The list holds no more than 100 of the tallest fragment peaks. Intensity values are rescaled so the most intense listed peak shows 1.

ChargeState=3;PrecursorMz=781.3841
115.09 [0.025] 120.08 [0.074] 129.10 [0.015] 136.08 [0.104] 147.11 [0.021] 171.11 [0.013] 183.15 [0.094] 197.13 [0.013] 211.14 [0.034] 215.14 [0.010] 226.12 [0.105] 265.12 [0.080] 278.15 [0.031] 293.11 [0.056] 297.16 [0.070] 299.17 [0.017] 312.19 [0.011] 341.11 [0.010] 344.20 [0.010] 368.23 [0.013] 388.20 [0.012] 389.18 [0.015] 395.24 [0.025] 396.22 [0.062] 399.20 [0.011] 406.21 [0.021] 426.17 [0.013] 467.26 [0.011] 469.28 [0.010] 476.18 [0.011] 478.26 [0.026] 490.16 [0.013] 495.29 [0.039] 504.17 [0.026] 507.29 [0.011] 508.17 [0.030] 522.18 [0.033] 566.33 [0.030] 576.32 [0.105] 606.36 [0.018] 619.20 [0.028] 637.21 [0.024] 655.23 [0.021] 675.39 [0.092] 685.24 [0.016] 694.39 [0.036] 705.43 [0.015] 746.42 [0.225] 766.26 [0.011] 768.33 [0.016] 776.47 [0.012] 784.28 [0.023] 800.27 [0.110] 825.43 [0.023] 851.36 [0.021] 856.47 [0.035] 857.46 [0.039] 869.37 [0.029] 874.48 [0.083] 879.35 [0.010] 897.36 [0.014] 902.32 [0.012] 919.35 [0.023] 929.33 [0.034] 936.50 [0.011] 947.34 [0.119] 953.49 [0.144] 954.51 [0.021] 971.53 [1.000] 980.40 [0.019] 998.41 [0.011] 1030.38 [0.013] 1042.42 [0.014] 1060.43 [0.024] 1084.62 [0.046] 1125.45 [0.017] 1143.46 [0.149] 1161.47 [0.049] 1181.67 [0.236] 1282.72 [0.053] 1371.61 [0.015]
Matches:
1. YEGGDYDFLTPLPQAVVAQMK - 0.99
Modified residues: none; Calculated mass: 2341.1300 Da; Precursor mass error: +0.2 ppm; Bonds covered: 16 of 20; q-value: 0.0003; Measured neutral mass: 2341.130 Da; Order not fixed by the main ion series: Y1-E2, G3-D5, V17-A18
Labelled peaks: y1 147.11; y2 278.15; y3 406.21; y5 576.32; y6 675.39; y7 746.42; y8 874.48; y9 971.53; y10 1084.62; y11 1181.67; y12 1282.72; b2 293.11; b5 522.18; b6 685.24; b7 800.27; b8 947.34; b9 1060.43; b10 1161.47; b12 1371.61; y1-H2O 129.10; y3-H2O 388.20; y3-NH3 389.18; y8-NH3 857.46; y9-NH3 954.51; b5-H2O 504.17; b8-H2O 929.33; b9-H2O 1042.42; b10-H2O 1143.46; a2 265.12; a8 919.35; int. AV 171.11; int. PL-CO 183.15; int. LT-H2O 197.13; int. PL 211.14; int. LT 215.14; int. PQ 226.12; int. PQA 297.16; int. QAV 299.17; int. LTP 312.19; int. PQAV 396.22; int. YDF 426.17; int. PQAVV 495.29; int. PLPQA 507.29; int. PQAVVA 566.33; int. PLPQAV 606.36; imm. F 120.08; imm. Y 136.08

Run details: Peptides were generated by digestion with trypsin. Instrument | Orbitrap Exploris 480.